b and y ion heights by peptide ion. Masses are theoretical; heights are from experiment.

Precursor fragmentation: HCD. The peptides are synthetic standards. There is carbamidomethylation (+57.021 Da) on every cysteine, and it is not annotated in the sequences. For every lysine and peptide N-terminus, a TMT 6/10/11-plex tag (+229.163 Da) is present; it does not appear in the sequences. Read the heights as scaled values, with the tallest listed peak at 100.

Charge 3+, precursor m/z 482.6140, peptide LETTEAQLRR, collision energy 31
175.119 [70] [y1]
222.656 [3] [y3++]
286.685 [3] [y4++]
322.204 [100] [y5++]
331.220 [2] [y2]
343.254 [12] [b1]
386.725 [3] [y6++]
437.249 [4] [y7++]
444.304 [6] [y3]
472.297 [27] [b2]
487.773 [26] [y8++]
552.294 [15] [y9++]
572.363 [6] [y4]
573.345 [21] [b3]
636.361 [47] [b9++]
643.400 [5] [y5]
674.392 [26] [b4]
803.435 [54] [b5]
874.472 [12] [b6]
1002.531 [5] [b7]

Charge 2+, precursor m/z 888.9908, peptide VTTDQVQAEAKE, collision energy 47
329.239 [56] [b1]
430.286 [26] [b2]
505.318 [16] [y2]
531.334 [10] [b3]
576.355 [22] [y3]
646.361 [100] [b4]
705.398 [8] [y4]
774.419 [43] [b5]
776.435 [9] [y5]
873.488 [12] [b6]
904.494 [4] [y6]
1001.547 [9] [b7]
1003.562 [2] [y7]
1072.584 [3] [b8]
1201.626 [2] [b9]

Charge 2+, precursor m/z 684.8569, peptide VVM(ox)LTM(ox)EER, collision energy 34
175.119 [62] [y1]
304.162 [100] [y2]
329.239 [79] [b1]
428.307 [37] [b2]
433.204 [5] [y3]
575.342 [13] [b3]
580.240 [4] [y4]
681.287 [4] [y5]
688.427 [12] [b4]
789.474 [13] [b5]
794.371 [4] [y6]
936.510 [2] [b6]
941.407 [3] [y7]
1040.475 [5] [y8]
1065.552 [6] [b7]
1194.595 [2] [b8]

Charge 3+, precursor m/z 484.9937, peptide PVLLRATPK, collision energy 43
237.168 [17] [y2++]
327.223 [1] [b1]
376.276 [54] [y1]
404.784 [17] [b5++]
426.291 [49] [b2]
440.303 [2] [b6++]
457.803 [3] [y6++]
473.328 [100] [y2]
490.826 [4] [b7++]
514.345 [7] [y7++]
539.375 [57] [b3]
563.879 [6] [y8++]
574.376 [14] [y3]
645.413 [18] [y4]
652.460 [19] [b4]
1126.751 [3] [y8]